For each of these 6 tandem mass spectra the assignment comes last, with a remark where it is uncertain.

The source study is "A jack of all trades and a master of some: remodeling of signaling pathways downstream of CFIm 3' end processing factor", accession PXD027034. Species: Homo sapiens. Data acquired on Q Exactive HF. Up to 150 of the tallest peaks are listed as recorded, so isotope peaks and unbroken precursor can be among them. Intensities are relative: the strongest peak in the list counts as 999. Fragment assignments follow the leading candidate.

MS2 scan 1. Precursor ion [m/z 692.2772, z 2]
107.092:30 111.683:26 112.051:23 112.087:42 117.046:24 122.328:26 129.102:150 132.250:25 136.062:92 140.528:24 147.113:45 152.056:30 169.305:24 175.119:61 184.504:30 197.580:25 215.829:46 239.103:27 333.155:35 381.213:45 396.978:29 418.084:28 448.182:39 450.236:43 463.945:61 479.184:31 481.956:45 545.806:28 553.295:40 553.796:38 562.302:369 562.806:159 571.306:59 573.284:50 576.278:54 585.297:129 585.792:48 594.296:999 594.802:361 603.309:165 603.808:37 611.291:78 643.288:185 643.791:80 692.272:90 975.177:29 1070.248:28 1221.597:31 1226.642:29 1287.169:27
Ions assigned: no ion series assigned
Best candidate: unknown
Precursor neutral mass: 1382.540 Da

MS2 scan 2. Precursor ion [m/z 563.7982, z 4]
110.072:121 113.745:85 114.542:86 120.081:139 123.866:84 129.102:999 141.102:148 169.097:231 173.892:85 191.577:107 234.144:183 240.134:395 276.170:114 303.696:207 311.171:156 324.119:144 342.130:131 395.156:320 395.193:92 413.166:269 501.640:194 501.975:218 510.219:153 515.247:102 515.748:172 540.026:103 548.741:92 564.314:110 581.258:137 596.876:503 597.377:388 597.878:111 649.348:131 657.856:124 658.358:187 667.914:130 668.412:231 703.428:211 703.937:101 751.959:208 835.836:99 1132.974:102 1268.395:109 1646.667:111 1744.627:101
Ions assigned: no ion series assigned
Best candidate: no reliable match
Precursor neutral mass: 2251.164 Da

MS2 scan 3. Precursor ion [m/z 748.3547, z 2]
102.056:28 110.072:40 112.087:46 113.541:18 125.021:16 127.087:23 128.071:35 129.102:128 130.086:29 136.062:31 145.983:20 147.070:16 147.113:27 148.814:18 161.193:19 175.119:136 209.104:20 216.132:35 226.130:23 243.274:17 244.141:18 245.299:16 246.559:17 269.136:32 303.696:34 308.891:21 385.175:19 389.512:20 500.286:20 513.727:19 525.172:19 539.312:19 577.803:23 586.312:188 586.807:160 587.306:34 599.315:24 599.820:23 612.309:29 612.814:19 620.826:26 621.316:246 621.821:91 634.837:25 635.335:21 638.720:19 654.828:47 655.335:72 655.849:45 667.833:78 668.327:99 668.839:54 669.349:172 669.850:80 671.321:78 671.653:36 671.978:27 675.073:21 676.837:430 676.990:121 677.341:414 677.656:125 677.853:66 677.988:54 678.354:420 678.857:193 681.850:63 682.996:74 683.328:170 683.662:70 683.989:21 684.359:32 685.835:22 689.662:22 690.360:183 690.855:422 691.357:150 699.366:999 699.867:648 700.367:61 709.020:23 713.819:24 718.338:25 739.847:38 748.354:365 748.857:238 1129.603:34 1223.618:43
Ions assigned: no ion series assigned
Best candidate: unknown
Precursor neutral mass: 1494.695 Da

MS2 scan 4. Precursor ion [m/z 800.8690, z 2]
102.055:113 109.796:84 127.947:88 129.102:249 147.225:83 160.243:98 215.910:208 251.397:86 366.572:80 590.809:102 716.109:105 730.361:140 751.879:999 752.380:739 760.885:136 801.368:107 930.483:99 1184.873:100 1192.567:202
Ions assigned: no ion series assigned
Best candidate: no confident match
Precursor neutral mass: 1599.723 Da

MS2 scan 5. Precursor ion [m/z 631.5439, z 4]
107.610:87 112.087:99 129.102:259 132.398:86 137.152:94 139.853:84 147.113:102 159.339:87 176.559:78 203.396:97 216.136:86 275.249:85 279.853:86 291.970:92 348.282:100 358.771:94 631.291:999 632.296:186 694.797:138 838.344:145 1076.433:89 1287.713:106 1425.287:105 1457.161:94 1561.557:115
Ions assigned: no ion series assigned
Best candidate: not identified
Precursor neutral mass: 2522.146 Da

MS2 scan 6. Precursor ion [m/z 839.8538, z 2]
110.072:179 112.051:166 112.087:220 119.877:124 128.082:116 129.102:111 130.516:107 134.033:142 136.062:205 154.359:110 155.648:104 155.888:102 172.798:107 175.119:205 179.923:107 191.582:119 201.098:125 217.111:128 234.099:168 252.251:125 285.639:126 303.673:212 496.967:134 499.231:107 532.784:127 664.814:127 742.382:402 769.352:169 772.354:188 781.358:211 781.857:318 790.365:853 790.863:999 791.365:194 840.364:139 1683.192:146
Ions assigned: no ion series assigned
Best candidate: unassigned
Precursor neutral mass: 1677.693 Da